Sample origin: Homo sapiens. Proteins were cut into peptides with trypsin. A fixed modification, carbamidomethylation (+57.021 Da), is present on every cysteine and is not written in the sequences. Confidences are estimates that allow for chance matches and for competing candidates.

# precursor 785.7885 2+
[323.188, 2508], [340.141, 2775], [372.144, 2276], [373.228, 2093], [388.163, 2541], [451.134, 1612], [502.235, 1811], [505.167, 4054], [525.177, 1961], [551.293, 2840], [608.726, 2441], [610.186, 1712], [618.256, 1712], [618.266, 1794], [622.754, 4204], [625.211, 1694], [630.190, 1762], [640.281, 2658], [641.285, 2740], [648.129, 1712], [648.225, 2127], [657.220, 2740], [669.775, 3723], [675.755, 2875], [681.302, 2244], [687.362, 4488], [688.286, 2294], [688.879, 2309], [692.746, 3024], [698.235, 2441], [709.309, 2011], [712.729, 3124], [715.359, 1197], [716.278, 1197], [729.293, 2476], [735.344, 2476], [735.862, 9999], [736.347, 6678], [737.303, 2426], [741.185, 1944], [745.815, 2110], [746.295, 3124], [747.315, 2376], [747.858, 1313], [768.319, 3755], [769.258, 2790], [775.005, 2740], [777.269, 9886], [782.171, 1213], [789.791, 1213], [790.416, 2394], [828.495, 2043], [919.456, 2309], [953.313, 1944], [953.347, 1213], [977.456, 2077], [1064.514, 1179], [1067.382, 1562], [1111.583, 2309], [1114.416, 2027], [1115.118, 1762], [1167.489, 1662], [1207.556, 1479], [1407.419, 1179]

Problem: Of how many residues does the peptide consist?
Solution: 11 residues.

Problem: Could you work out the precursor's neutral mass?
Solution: The neutral mass is 1569.562 Da, from (m/z − 1.00728) × 2.

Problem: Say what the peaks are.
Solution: y3 +Y[Phospho]DK 505.167, y4 +I 618.256, y9++ 657.220, y10++ +A 692.746, b4 630.190, b7 +HAD 953.313, b10++ +IY[Phospho]D 712.729, y9-H2O++ 648.225, precursor-NH3++ 777.269

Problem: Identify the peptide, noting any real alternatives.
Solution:
- WAEY[Phospho]HADIY[Phospho]DK: 99%

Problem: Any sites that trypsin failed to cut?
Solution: None present.

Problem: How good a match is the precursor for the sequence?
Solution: Calc. m/z 785.7862, error +2.9 ppm.

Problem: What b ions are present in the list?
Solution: b4, b7 and b10.

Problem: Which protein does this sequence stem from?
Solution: 14 kDa phosphohistidine phosphatase (PHPT1, Q9NRX4), residues 49 to 59.